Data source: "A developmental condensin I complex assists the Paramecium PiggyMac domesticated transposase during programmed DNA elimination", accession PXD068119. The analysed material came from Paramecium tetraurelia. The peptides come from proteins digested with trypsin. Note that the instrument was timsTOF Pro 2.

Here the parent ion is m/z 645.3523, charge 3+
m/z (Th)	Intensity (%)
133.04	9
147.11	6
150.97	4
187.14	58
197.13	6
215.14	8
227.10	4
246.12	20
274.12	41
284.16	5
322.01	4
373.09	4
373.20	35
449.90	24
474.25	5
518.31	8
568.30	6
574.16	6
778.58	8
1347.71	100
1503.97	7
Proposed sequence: TLC[Carbamidomethyl]LVPVAHIDQLTPEK
Reliability: very likely
Formula: C86H144N22O26S | Precursor mass error: +0.4 ppm | Intensity explained: 82% | Observed mass: 1933.035 Da | Order taken from the database: T1-L2, C3-Q12, P15-E16
Ions assigned:
immonium C(cam) 133.04
y1 147.11
a2 187.14
b2-H2O 197.13
b2 215.14
int(PE) 227.10
int(LC[Carbamidomethyl]-CO) 246.12
int(LC[Carbamidomethyl]) 274.12
y3 373.20
y4 474.25
int(PVAHI) 518.31
b12 1347.71